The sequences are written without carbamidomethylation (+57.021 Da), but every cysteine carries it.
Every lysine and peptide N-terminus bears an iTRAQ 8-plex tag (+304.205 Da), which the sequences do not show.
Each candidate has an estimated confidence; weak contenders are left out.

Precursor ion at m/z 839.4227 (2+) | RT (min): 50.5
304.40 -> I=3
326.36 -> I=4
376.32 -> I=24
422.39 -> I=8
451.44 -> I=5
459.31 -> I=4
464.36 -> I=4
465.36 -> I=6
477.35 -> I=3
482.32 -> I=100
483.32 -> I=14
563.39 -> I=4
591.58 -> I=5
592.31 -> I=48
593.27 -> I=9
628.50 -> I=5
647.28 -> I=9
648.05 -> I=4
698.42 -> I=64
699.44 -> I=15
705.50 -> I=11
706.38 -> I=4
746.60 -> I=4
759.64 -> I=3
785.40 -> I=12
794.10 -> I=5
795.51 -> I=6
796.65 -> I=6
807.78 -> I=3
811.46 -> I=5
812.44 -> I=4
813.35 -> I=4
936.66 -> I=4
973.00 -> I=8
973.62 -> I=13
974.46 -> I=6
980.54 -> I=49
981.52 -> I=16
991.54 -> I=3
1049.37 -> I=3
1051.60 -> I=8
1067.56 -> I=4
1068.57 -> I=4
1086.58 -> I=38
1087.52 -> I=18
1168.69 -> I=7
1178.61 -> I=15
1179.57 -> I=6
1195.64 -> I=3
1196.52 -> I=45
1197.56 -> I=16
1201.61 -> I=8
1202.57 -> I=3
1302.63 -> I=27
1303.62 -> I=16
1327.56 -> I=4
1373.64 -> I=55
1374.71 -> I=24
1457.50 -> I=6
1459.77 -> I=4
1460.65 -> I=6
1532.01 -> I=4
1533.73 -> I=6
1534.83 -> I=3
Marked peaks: 482.32 = y4+; 698.42 = y6+ +SE; 813.35 = y7+ +D; 973.62 = y8+ +C; 1086.58 = y9+ +I; 1201.61 = y10+ +D; 1302.63 = y11+ +T; 376.32 = b1+ +A; 477.35 = b2+ +T; 592.31 = b3+ +D; 705.50 = b4+ +I; 980.54 = b6+ +CD; 1067.56 = b7+ +S; 1196.52 = b8+ +E; 464.36 = y4-H2O+; 465.36 = y4-NH3+; 795.51 = y7-H2O+; 459.31 = b2-H2O+; 1178.61 = b8-H2O+; 1168.69 = a8+; 483.32 = y4+ isotope; 593.27 = b3+ isotope; 699.44 = y6+ isotope; 706.38 = b4+ isotope; 974.46 = y8+ isotope; 981.52 = b6+ isotope; 1087.52 = y9+ isotope; 1197.56 = b8+ isotope; 1202.57 = y10+ isotope; 1303.62 = y11+ isotope
Candidates, best first:
1. ATDICDSEPPLR - very strong
PTMs: only the fixed ones
Chemical formula: C63[13C]7H116N19[15N]O25S
Theoretical neutral mass: 1676.8346 Da
Mass error: -2.3 ppm
Matched intensity: 72%
Observed mass: 1676.831 Da
Order taken from the database: P9-R12

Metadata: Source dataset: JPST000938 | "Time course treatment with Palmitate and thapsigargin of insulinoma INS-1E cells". Species: Rattus rattus. Recorded for this sample: material: INS-1E insulinoma cells; strain: INS-1E. Enzyme used for proteolysis: trypsin. MS2 spectra: CID, acquired on LTQ Orbitrap Velos. Low-resolution MS/MS; allow 0.5 m/z on fragment masses.